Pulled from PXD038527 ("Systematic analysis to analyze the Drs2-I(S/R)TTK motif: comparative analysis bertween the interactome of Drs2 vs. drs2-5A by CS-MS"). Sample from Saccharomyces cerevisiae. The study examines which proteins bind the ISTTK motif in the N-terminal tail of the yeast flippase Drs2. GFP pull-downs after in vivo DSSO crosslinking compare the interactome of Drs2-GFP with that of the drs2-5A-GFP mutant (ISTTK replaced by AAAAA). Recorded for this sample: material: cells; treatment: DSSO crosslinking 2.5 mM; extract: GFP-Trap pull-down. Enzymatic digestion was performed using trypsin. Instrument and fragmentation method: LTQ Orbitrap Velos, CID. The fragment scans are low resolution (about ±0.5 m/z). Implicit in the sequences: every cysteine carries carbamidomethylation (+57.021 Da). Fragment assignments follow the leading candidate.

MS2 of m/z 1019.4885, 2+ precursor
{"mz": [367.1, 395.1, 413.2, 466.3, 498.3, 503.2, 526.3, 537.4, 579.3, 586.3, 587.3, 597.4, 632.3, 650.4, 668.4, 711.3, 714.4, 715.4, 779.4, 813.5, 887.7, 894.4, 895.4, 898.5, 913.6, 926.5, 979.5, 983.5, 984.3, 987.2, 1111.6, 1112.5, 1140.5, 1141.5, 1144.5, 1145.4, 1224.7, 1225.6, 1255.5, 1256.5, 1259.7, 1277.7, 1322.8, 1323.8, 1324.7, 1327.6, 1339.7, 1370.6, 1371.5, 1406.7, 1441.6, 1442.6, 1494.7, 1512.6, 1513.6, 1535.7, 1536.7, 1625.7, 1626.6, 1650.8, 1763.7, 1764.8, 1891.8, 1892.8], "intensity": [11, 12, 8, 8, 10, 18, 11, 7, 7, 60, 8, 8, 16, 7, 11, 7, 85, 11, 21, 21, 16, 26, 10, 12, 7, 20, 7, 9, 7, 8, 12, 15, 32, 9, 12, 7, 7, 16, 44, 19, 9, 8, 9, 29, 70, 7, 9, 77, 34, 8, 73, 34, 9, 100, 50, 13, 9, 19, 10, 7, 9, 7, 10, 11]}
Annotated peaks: 413.2 (b4) | 498.3 (a5) | 503.2 (y4) | 526.3 (b5) | 579.3 (b6-H2O) | 597.4 (b6) | 632.3 (y5) | 650.4 (b7-H2O) | 668.4 (b7) | 779.4 (y6) | 813.5 (y14++) | 894.4 (y7) | 895.4 (y7 isotope) | 898.5 (b9) | 913.6 (y16++) | 1140.5 (y9) | 1141.5 (y9 isotope) | 1144.5 (b11) | 1145.4 (b11 isotope) | 1255.5 (y10) | 1256.5 (y10 isotope) | 1259.7 (b12) | 1370.6 (y11) | 1371.5 (y11 isotope) | 1406.7 (b13) | 1441.6 (y12) | 1442.6 (y12 isotope) | 1494.7 (y13-H2O) | 1512.6 (y13) | 1513.6 (y13 isotope) | 1535.7 (b14) | 1536.7 (b14 isotope) | 1625.7 (y14) | 1626.6 (y14 isotope) | 1650.8 (b15) | 1763.7 (b16) | 1764.8 (b16 isotope) | 1891.8 (b17) | 1892.8 (b17 isotope)
Call: VLSLIAADDMDDFEDLQK (confidence 0.99)
Modified residues: none | Precursor error: +0.6 ppm | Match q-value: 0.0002 | Source protein: Calcium-channel protein CCH1 (CCH1, P50077) | Location: 174-191 | Taxon: Saccharomyces cerevisiae | Precursor neutral mass: 2036.962 Da